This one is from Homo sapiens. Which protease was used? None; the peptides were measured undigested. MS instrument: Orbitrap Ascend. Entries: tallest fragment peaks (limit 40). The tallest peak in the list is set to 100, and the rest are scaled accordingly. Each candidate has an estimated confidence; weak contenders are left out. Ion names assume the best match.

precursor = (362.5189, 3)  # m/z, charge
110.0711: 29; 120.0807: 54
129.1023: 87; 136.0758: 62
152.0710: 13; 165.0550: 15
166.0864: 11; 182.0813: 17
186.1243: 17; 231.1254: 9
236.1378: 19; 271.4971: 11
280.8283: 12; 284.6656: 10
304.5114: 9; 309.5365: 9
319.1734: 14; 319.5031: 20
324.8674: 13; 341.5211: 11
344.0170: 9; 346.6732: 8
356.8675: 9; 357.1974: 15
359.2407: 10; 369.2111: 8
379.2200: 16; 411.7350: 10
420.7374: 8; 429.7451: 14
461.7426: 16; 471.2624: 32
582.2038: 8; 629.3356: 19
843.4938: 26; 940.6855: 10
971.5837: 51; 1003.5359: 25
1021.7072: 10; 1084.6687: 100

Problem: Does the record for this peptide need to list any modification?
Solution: Yes, it is modified: oxidation on M8.

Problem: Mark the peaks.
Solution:
Y immonium	136.0758
b4^2	236.1378
b6	629.3356
y1	182.0813
b7^2	379.2200

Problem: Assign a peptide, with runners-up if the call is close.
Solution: RKADTGKM[+15.9949]Y, 0.99

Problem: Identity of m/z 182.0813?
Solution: The peak at m/z 182.0813 belongs to y1, i.e. the last residue (Y), charge 1+.

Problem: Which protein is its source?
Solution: Beta-adrenergic receptor kinase 1 (GRK2, P25098), residues 209 to 217; the same sequence is also encoded elsewhere (other genes: 1).

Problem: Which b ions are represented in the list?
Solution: b4, b6 and b7.